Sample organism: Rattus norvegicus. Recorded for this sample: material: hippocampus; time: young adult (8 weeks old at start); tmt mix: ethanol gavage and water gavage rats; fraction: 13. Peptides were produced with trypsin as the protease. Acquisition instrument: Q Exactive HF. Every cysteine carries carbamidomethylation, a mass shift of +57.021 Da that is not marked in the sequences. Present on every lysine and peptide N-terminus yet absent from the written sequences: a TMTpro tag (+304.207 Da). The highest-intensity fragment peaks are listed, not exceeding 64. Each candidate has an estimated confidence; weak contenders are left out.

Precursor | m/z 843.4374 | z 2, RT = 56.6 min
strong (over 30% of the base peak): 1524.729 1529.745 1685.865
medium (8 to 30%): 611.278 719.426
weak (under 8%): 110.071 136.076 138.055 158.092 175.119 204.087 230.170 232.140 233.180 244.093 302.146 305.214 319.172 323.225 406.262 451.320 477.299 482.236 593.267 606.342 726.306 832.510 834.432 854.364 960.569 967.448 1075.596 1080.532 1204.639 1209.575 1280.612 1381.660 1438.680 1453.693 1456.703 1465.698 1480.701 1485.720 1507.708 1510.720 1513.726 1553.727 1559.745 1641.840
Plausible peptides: {"TAELLQDEYSGR": "confident"}
Mods: only the fixed ones; Elemental formula: C66[13C]7H117N17[15N]2O26; Precursor error: +0.6 ppm; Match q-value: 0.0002; Observed mass: 1684.860 Da
Identified fragments:
  175.119 y1
  232.140 y2
  319.172 y3
  482.236 y4
  611.278 y5
  726.306 y6
  854.364 y7
  967.448 y8
  1080.532 y9
  1209.575 y10
  1280.612 y11
  406.262 b1
  477.299 b2
  606.342 b3
  719.426 b4
  832.510 b5
  960.569 b6
  1075.596 b7
  1204.639 b8
  158.092 y1-NH3
  302.146 y3-NH3
  593.267 y5-H2O
  834.432 precursor-H2O^2+
  1685.865 precursor
  136.076 imm. Y
  305.214 intact tag